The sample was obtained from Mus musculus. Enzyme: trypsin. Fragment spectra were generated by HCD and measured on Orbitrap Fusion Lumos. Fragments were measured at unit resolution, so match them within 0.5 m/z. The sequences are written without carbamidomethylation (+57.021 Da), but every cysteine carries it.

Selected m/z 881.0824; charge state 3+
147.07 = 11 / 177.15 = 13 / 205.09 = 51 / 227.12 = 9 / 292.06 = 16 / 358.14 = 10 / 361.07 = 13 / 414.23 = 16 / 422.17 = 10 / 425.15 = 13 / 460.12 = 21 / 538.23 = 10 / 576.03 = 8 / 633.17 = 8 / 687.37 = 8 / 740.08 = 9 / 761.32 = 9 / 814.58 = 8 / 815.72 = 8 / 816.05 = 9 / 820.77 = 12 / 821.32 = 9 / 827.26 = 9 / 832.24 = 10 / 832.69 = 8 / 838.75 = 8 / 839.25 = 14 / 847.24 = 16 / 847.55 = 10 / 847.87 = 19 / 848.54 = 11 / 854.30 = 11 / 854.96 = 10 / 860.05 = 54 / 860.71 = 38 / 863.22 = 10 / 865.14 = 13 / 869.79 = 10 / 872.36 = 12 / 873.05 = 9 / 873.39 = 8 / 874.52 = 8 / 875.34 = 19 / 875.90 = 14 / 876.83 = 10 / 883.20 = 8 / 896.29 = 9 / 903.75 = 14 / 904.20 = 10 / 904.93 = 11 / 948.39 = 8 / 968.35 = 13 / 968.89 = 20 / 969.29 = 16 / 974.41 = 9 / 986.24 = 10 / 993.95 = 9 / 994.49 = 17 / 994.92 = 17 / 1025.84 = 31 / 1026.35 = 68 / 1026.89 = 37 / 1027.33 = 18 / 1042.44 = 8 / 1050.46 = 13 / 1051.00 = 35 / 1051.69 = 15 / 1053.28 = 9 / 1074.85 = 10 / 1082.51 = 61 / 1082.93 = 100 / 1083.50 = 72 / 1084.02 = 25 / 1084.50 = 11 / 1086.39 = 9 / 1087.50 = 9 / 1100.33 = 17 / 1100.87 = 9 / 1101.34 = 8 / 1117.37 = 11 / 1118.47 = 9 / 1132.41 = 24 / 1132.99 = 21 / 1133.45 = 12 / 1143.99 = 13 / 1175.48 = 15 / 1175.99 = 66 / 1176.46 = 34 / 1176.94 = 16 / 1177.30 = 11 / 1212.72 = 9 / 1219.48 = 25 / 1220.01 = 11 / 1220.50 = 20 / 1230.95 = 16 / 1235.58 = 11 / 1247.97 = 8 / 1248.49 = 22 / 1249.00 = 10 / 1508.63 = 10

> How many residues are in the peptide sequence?
23 amino acid residues.

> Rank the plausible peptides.
M[+15.9949]GSSVIDEISVEEVNKM[+15.9949]ESQLER
P(correct): 99%

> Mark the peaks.
m/z 1082.93: y18++
m/z 1026.35: y17++
m/z 1175.99: y20++
m/z 205.09: b2
m/z 1219.48: y21++
m/z 1132.41: y19++ or y9-H2O
m/z 847.87: y14++
m/z 875.34: precursor-H2O+++
m/z 292.06: b3
m/z 177.15: a2
m/z 968.35: y16++
m/z 361.07: b4-H2O
m/z 904.20: y15++
m/z 761.32: y6
m/z 1247.97: y22++
m/z 576.03: y9++
m/z 948.39: b9

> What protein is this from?
Structural maintenance of chromosomes protein 4 (Smc4, Q8CG47), residues 761 to 783.

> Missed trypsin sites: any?
1 in total, after K16.

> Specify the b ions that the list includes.
b2, b3 and b9.

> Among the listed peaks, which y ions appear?
y6, y9, y14, y15, y16, y17, y18, y20, y21 and y22.